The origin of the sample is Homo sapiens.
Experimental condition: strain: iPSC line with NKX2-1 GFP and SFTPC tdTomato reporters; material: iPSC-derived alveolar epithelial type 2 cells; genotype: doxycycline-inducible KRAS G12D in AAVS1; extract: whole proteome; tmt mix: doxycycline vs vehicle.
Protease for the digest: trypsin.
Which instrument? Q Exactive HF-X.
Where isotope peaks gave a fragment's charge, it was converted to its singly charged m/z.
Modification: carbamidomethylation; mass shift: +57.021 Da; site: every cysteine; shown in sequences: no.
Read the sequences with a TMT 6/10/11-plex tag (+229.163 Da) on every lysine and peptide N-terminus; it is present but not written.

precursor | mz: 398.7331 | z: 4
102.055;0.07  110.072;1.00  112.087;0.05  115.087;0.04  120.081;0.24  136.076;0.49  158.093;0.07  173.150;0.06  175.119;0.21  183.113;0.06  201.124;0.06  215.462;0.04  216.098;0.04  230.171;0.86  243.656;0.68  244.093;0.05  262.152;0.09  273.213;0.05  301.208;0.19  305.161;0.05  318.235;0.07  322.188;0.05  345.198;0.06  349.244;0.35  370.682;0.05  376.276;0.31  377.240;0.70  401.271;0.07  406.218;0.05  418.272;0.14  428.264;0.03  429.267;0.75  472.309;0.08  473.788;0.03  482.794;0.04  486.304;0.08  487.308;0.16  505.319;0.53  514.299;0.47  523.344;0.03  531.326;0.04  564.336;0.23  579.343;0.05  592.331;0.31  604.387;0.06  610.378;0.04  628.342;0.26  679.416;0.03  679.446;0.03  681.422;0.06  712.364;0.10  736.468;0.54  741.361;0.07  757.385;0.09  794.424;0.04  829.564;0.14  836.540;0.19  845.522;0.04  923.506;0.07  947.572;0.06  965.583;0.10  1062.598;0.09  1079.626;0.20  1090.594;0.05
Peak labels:
y1	175.119
y2	322.188
y3	679.446
y4	736.468
y5^2+	418.272
y6^2+	482.794
b1	377.240
b2	514.299
b3	628.342
b4	757.385
y1-NH3	158.093
y2-NH3	305.161
y6-H2O^2+	473.788
b4-NH3^2+	370.682
a1	349.244
a2	486.304
Imm-E	102.055
Imm-H	110.072
Imm-R-NH3	112.087
Imm-F	120.081
tag ion	230.171
Sequence: FHNEVGKFR
Assignment confidence: 0.99
Mods: only the fixed ones
Calculated monoisotopic mass: 1590.9036 Da
Error: -0.2 ppm
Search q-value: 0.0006
Source protein: ADP-ribosylation factor-binding protein GGA3 (GGA3, Q9NZ52)
Residues: 80-88
Taxon: Homo sapiens
Precursor neutral mass: 1590.903 Da